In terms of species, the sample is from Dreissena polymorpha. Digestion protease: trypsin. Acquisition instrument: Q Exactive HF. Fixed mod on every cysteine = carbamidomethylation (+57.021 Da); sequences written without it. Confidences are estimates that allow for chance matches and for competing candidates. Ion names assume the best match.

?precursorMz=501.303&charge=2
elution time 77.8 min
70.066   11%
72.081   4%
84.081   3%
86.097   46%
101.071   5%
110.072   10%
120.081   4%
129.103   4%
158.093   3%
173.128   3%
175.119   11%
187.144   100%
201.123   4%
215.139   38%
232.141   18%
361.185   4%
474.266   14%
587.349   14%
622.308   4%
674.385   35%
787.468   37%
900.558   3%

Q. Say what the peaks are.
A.
175.12  y1+ +R
232.14  y2+ +G
361.19  y3+ +E
474.27  y4+ +I
587.35  y5+ +L
674.39  y6+ +S
787.47  y7+ +L
900.56  y8+ +L
215.14  b2+ +TL
158.09  y1-NH3+
187.14  a2+
173.13  int(LS-CO)
201.12  int(LS)
86.10  immonium L/I

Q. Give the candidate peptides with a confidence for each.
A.
- TLLSLIEGR (confident)

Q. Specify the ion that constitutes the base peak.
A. The annotation at m/z 187.144 is a2+, which stands for the first 2 residues (TL), charge 1+, minus CO.

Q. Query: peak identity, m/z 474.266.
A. Peak m/z 474.266 -> y4+: the last 4 residues (IEGR), charge 1+.